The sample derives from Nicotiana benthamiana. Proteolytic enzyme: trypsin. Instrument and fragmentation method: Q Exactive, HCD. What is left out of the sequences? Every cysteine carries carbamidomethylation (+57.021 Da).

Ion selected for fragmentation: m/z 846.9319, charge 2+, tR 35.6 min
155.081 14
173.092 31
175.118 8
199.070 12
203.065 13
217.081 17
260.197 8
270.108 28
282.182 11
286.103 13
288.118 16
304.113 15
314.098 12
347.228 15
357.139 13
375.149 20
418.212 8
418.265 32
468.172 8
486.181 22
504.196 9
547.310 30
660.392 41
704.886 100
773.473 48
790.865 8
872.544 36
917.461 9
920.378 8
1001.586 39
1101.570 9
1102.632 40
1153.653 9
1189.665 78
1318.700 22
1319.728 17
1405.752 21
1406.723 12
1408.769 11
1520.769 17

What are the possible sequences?
#1 ATDSESTEVILEASLK [secure]

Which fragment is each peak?
260.197 [y2]; 347.228 [y3]; 418.265 [y4]; 547.310 [y5]; 660.392 [y6]; 773.473 [y7]; 872.544 [y8]; 1001.586 [y9]; 1102.632 [y10]; 1189.665 [y11]; 1318.700 [y12]; 1405.752 [y13]; 1520.769 [y14]; 173.092 [b2]; 288.118 [b3]; 375.149 [b4]; 504.196 [b5]; 920.378 [b9]; 155.081 [b2-H2O]; 270.108 [b3-H2O]; 357.139 [b4-H2O]; 486.181 [b5-H2O]; 199.070 [int TD-H2O]; 203.065 [int DS]; 217.081 [int TD]; 286.103 [int TDS-H2O]; 304.113 [int TDS]

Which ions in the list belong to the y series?
y2, y3, y4, y5, y6, y7, y8, y9, y10, y11, y12, y13 and y14.